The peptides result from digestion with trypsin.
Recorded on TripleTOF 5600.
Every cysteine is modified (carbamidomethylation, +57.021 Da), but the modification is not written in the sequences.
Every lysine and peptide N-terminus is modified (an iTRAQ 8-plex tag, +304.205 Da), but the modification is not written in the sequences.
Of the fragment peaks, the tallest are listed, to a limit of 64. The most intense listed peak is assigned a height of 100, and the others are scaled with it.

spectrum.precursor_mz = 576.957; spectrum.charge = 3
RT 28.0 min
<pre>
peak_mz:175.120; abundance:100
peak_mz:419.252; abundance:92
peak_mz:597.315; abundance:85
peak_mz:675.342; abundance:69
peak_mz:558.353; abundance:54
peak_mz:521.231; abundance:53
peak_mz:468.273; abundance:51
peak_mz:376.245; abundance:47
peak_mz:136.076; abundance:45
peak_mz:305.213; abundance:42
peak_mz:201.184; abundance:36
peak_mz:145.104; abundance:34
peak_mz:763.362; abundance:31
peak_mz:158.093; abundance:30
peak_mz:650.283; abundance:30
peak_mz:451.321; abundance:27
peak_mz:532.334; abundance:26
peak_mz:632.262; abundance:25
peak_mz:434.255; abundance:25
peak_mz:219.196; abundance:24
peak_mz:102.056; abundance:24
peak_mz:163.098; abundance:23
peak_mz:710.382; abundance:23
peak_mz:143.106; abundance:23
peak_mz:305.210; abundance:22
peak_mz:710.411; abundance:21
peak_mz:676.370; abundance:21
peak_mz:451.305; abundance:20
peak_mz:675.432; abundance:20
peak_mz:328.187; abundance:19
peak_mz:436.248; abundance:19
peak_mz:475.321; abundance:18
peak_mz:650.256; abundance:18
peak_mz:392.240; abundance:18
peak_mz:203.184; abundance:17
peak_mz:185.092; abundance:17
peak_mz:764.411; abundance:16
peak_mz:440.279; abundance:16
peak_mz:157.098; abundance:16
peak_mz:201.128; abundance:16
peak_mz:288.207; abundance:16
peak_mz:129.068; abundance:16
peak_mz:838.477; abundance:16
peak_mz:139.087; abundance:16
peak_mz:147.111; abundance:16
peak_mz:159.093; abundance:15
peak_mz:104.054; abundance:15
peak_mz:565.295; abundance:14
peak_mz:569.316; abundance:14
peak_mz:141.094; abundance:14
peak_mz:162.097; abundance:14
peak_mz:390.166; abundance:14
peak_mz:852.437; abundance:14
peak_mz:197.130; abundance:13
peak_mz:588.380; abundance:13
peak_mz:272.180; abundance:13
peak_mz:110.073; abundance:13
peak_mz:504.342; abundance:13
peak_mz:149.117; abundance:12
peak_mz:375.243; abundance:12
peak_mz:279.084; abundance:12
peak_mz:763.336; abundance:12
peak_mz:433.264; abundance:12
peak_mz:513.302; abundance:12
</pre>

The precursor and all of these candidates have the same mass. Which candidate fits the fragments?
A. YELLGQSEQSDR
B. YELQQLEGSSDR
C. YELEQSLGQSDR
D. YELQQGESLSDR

B, sequence YELQQLEGSSDR.

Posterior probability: 0.99
Peaks accounted for: 102.056 [imm. E], 136.076 [imm. Y], 158.093 [y1-17], 175.120 [y1], 305.213 [intact tag], 440.279 [a1], 468.273 [b1], 521.231 [y5], 569.316 [a2], 597.315 [b2], 632.262 [y6-18], 650.283 [y6], 710.411 [b3], 763.362 [y7], 838.477 [b4]